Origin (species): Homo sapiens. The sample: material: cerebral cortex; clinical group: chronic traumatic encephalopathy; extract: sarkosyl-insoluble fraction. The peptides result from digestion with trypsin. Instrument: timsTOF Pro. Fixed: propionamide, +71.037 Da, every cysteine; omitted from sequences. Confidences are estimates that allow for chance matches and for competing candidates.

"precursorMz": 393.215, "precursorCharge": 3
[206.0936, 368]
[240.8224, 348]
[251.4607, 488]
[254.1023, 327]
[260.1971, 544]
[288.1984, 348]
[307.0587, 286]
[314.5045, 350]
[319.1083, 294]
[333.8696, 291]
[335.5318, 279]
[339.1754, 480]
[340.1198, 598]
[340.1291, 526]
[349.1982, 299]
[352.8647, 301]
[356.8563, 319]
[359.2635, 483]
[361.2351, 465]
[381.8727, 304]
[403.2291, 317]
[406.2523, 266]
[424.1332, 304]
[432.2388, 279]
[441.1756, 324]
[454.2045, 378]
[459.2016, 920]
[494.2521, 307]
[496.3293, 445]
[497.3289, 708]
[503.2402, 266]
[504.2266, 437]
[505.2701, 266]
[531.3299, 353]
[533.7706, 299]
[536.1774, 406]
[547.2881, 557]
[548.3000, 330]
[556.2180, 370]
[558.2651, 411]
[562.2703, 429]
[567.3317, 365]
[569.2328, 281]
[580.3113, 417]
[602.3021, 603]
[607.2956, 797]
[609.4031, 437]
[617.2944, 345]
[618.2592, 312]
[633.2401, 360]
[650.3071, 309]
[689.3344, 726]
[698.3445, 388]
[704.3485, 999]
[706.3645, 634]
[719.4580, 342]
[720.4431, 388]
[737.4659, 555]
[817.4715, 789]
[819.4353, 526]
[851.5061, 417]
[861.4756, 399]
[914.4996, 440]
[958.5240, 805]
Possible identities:
#1 DPNNQLHVIK (prob. 90%)
Modifications: none
Protein match: Trafficking protein particle complex subunit 8 (TRAPPC8, Q9Y2L5)
Organism: Homo sapiens
Measured neutral mass: 1176.623 Da
Order not fixed by the main ion series: D1-N3, I9-K10
Explained peaks: {"260.1971": "y2", "359.2635": "y3", "496.3293": "y4", "609.4031": "y5", "737.4659": "y6", "851.5061": "y7", "441.1756": "b4", "569.2328": "b5", "720.4431": "y6-NH3"}